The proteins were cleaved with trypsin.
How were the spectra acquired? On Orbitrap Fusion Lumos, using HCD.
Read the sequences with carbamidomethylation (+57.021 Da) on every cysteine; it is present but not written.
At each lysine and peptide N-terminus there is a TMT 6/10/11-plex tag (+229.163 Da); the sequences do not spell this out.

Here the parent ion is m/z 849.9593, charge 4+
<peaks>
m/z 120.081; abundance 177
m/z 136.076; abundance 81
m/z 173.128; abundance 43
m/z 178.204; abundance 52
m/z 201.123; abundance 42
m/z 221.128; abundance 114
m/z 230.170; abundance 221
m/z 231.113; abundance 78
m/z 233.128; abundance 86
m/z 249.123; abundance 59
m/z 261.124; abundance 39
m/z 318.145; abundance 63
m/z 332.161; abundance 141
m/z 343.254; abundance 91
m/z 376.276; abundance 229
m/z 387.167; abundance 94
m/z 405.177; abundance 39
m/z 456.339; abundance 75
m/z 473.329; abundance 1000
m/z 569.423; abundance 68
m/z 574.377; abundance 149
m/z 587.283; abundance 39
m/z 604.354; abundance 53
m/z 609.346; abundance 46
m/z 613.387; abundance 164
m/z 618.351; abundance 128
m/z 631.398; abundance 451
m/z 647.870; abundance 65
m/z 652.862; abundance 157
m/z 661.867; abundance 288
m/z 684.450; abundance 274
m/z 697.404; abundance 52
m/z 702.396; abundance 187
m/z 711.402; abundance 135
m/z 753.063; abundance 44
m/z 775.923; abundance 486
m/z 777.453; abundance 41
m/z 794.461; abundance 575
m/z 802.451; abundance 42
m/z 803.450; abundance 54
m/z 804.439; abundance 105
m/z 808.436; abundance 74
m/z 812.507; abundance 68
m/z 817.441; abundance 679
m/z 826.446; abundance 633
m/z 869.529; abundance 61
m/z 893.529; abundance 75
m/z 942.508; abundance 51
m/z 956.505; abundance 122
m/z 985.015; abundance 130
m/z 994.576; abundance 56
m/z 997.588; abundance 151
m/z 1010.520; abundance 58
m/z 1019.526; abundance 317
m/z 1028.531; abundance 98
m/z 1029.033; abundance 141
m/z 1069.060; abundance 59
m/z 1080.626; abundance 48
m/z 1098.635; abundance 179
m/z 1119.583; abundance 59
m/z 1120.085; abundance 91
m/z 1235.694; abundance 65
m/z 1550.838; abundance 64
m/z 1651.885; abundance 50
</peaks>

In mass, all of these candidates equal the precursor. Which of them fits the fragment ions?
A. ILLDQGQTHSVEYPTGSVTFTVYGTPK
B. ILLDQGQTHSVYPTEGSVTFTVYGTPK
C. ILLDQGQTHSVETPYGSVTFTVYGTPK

Option C. b and y ions with a match: 24 for A, 22 for B and 26 for C.

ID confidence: 0.99
Peak labels: 473.329: y2, 817.441: b13-H2O++, 826.446: b13++, 794.461: y5, 775.923: b12++, 631.398: y4, 1019.526: b17-H2O++, 661.867: b10++, 684.450: b4, 376.276: y1, 230.170: tag ion, 702.396: b11-H2O++, 1098.635: b8, 120.081: immonium F, 613.387: y4-H2O, 652.862: b10-H2O++, 997.588: b7, 574.377: y3, 1029.033: b17++ 13C, 711.402: b11++, 985.015: b16++, 618.351: b9++, 956.505: b15++, 221.128: int(TF-CO), 1028.531: b17++, 1120.085: b19-NH3++, 343.254: b1, 233.128: int(PY-CO), 136.076: immonium Y, 231.113: int(TF-H2O), 456.339: b2, 893.529: y6, 569.423: b3, 812.507: b5, 1235.694: b9, 1550.838: b12, 318.145: int(PYG), 869.529: b6, 1119.583: b19-H2O++, 249.123: int(TF), 1069.060: b18-H2O++, 994.576: y7, 1651.885: b13, 1080.626: b8-H2O, 609.346: b9-H2O++, 173.128: int(VT-CO), 201.123: int(VT), 405.177: int(PYGS), 261.124: int(PY)